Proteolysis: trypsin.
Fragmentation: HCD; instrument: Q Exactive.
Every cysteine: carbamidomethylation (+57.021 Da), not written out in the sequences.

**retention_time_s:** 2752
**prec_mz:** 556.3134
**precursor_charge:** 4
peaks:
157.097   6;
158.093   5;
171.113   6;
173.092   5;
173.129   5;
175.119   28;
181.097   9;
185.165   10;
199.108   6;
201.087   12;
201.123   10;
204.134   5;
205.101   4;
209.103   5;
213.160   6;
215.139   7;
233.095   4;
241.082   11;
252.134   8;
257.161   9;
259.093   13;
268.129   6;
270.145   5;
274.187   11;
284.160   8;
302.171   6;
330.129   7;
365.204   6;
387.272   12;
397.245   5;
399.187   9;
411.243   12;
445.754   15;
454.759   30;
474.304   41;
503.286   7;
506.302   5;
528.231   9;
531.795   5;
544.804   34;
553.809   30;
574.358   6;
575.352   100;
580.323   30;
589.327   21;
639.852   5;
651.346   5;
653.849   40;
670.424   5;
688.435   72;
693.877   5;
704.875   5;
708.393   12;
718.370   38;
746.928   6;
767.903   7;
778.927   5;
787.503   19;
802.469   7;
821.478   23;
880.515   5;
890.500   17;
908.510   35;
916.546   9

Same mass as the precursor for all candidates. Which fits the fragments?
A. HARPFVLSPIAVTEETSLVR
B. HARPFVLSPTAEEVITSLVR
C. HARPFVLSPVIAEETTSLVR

Option B, HARPFVLSPTAEEVITSLVR. Tally of matched b and y ions: 13 for A, 21 for B and 13 for C.

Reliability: 0.99
Annotated peaks: 158.09 (y1-NH3); 171.11 (internal PT-CO); 173.09 (internal TA); 173.13 (internal LS-CO); 175.12 (y1); 181.10 (internal PT-H2O); 185.17 (internal VL-CO); 199.11 (internal PT); 201.09 (internal AE); 201.12 (internal LS); 209.10 (b2); 213.16 (internal VL); 215.14 (internal IT); 241.08 (internal EE-H2O); 252.13 (internal PTA-H2O); 257.16 (y2-NH3); 259.09 (internal EE); 270.15 (internal PTA); 274.19 (y2); 284.16 (internal ITS-H2O); 302.17 (internal ITS); 330.13 (internal AEE); 365.20 (b3); 387.27 (y3); 397.25 (internal VLSP); 399.19 (internal PTAE); 411.24 (b7++); 445.75 (b8-H2O++); 454.76 (b8++); 474.30 (y4); 503.29 (b9++); 528.23 (internal PTAEE); 544.80 (b10-H2O++); 553.81 (b10++); 575.35 (y5); 580.32 (b11-H2O++); 589.33 (b11++); 653.85 (b12++); 670.42 (y6-H2O); 688.44 (y6); 708.39 (b6); 718.37 (b13++); 767.90 (b14++); 787.50 (y7); 821.48 (b7); 880.52 (a8); 890.50 (b8-H2O); 908.51 (b8); 916.55 (y8)